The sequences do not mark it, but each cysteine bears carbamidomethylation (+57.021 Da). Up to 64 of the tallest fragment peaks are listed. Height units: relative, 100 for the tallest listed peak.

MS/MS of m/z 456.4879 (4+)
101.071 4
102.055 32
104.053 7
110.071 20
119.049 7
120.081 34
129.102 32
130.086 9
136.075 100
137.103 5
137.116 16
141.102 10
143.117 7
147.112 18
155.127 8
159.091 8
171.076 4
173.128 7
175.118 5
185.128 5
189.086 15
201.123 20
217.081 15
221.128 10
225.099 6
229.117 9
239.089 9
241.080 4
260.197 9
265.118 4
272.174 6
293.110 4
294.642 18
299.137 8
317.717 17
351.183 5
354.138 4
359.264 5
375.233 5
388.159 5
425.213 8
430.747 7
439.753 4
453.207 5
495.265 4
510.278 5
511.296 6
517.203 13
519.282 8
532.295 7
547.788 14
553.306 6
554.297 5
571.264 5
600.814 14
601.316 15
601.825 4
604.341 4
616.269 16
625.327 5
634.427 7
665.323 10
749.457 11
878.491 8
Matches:
#1 YSHEVLSEEN[Deamidated]FKVLK (confidence 99%)
PTMs: deamidation on N10
Chemical formula: C83H127N19O27
Calculated mass: 1821.9149 Da
Precursor error: +4.2 ppm
Share of listed intensity explained: 64%
Protein match: Zinc finger CCCH-type antiviral protein 1 (ZC3HAV1, Q7Z2W4)
Protein's organism: Homo sapiens
Peak annotations:
147.112 y1
260.197 y2
359.264 y3
634.427 y5
317.717 y5^2+
749.457 y6
375.233 y6^2+
878.491 y7
439.753 y7^2+
547.788 y9^2+
604.341 y10^2+
388.159 b3
517.203 b4
616.269 b5
129.102 y1-H2O
130.086 y1-NH3
430.747 y7-H2O^2+
495.265 y8-H2O^2+
173.128 LS-CO internal
189.086 SE-CO internal
201.123 LS internal
217.081 SE internal
225.099 SH internal
229.117 EV internal
354.138 SHE internal
453.207 SHEV internal
102.055 immonium E
110.071 immonium H
120.081 immonium F
136.075 immonium Y

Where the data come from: Sample from Homo sapiens. Recorded for this sample: material: prostate tissue (FFPE radical prostatectomy); extract: whole cell protein extract, SAX fractionated; method: Super-SILAC spike-in reference, Q Exactive. Digestion was done with trypsin. Fragmentation type: HCD.